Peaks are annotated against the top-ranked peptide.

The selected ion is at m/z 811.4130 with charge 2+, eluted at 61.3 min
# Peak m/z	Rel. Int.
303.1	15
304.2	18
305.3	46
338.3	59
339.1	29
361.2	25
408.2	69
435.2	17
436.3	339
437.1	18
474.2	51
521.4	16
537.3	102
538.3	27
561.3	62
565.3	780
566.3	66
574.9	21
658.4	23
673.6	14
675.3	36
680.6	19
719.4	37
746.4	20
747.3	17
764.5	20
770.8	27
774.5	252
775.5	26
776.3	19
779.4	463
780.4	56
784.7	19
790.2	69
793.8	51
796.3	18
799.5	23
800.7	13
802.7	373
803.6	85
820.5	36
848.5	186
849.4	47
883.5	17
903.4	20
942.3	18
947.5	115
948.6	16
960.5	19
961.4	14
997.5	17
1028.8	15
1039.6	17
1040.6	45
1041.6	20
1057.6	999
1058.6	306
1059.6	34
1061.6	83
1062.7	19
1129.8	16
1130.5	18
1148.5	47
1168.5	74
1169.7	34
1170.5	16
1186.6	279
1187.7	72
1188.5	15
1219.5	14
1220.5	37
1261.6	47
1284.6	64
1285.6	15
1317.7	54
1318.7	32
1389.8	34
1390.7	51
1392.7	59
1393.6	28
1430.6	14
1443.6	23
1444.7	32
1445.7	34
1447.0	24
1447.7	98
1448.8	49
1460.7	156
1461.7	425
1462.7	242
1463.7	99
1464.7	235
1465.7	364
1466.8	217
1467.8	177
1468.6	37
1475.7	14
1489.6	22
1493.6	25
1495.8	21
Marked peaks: 1057.6 y10 | 565.3 b2 | 802.7 parent-H2O(2+) | 436.3 b1 | 1058.6 y10+i | 1186.6 y11 | 774.5 y7 | 848.5 b5 | 947.5 b6 | 537.3 a2 | 1447.7 b11 | 1061.6 b7 | 1168.5 y11-H2O | 1187.7 y11+i | 408.2 a1 | 566.3 b2+i | 561.3 y5 | 338.3 y6(2+) | 474.2 y4 | 1448.8 b11+i | 1148.5 b8 | 849.4 b5+i | 1261.6 b9 | 1040.6 y10-NH3 | 719.4 b4 | 675.3 y6 | 820.5 a5 | 1318.7 b10 | 775.5 y7+i | 361.2 y3 | 658.4 y6-NH3 | 903.4 y8 | 1041.6 y10-NH3+i | 1062.7 b7+i | 304.2 y2 | 437.1 b1+i | 948.6 b6+i
Possible sequences:
- (+304.21)-MEPGEVNSLGER, probability 99%
Modifications: a TMTpro tag on the N-terminus
Formula: C61[13C]7H113N17[15N]2O24S
Theoretical neutral mass: 1620.8102 Da
Intensity explained: 56%
From protein: Metalloendopeptidase (Tll1, D3Z8U5)
Measured neutral mass: 1620.811 Da
Stretches of unproven order: P3-G4

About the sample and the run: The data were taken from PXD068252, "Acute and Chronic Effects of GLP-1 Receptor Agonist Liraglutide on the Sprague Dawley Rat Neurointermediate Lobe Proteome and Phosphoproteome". Organism of origin: Rattus norvegicus. Conditions of this sample: material: neurointermediate lobe of pituitary; strain: Sprague Dawley; fraction: 12. Digestion protease: trypsin. Mass spectrometer: Orbitrap Fusion Lumos. Fragmentation method: CID. Expect fragment mass errors of up to 0.5 m/z.